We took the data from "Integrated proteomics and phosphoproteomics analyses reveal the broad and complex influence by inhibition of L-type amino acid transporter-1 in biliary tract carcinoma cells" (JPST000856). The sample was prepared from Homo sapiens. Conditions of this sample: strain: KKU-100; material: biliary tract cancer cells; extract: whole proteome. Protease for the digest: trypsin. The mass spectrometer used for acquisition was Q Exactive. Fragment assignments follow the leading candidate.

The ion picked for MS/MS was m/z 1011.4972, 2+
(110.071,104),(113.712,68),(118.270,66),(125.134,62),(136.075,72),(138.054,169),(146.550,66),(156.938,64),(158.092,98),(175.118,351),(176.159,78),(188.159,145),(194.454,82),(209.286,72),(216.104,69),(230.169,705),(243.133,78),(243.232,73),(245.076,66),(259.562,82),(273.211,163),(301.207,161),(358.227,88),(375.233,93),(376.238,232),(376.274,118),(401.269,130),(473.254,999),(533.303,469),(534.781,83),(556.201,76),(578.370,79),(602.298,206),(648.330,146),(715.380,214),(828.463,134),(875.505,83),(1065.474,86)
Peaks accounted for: 473.254 b3, 230.169 intact tag, 533.303 y5, 175.118 y1, 715.380 b5, 602.298 b4, 273.211 a1, 301.207 b1, 648.330 y6, 828.463 b6, 158.092 y1-NH3, 375.233 y3, 358.227 b2, 1065.474 y11, 243.133 internal EL, 245.076 internal N[Deamidated]E
Interpretation: [TMT6plex]-AGN[Deamidated]ELLESSAGDDASSLR (confidence 99%)
Chemical formula: C79[13C]4H137N22[15N]O35
Calculated monoisotopic mass: 2020.9752 Da
Cleavages seen: 11 of 17
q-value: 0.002
From protein: Microtubule-actin cross-linking factor 1, isoforms 6/7 (MACF1, O94854)
Position in protein: 2413-2430
Protein's organism: Homo sapiens
Order taken from the database: S8-D12, A14-S15, S16-L17